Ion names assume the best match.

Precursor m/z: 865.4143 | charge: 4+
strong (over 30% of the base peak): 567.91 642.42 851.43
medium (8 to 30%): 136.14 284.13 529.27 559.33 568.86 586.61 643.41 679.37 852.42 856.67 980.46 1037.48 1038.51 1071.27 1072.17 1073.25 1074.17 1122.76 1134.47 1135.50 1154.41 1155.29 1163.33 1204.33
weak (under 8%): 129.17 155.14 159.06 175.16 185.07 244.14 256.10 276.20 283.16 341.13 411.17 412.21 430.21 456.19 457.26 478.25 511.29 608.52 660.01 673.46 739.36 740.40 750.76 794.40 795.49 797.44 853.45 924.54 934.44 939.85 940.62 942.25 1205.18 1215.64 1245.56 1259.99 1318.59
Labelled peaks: {"175.16": "y1 +R", "276.20": "y2 +T", "478.25": "y4 +CV", "679.37": "y6 +SN", "794.40": "y7 +D", "851.43": "y8 +G", "980.46": "y9 +E", "1037.48": "y10 +G", "1134.47": "y11 +P", "567.91": "y11(2+)", "1318.59": "y13 +PS", "660.01": "y13(2+)", "942.25": "y18(2+)", "1073.25": "y20(2+) +YV", "1122.76": "y21(2+) +V", "1204.33": "y22(2+) +Y", "430.21": "b4", "529.27": "b5 +V", "642.42": "b6 +L", "924.54": "b9 +PGQ", "1215.64": "b11 +QY", "608.52": "b11(2+)", "1071.27": "b19(2+)", "1163.33": "b21(2+) +PS", "284.13": "b3-H2O", "511.29": "b5-H2O", "159.06": "a2", "136.14": "imm. Y", "643.41": "b6 iso1", "795.49": "y7 iso1", "852.42": "y8 iso1", "1038.51": "y10 iso1", "1135.50": "y11 iso1"}
Call: ADDKVLPGQQYVYVLHANEPSPGEGDSNCVTR
P(correct): 0.99
Mods: none
Molecular formula: C148H228N42O52S
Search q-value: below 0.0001
Organism: Mus musculus
Measured neutral mass: 3457.628 Da
Stretches of unproven order: A1-K4, P7-Q9, Y13-V14, L15-E19, P20-S21, S27-N28, C29-V30

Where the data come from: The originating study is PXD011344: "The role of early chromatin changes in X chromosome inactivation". The sample under study is from Mus musculus. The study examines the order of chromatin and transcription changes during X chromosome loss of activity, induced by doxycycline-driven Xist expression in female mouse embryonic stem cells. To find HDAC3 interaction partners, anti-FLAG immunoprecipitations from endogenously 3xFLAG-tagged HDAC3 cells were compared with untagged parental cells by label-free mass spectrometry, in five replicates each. Conditions of this sample: strain: TX1072 female embryonic stem cell line or derived clone; material: embryonic stem cell nuclear extract; extract: anti-FLAG immunoprecipitation, on-bead digest. Protein cleavage by trypsin. Recorded with HCD fragmentation (instrument: Orbitrap Fusion). Fragment masses are of low resolution, good to about 0.5 m/z.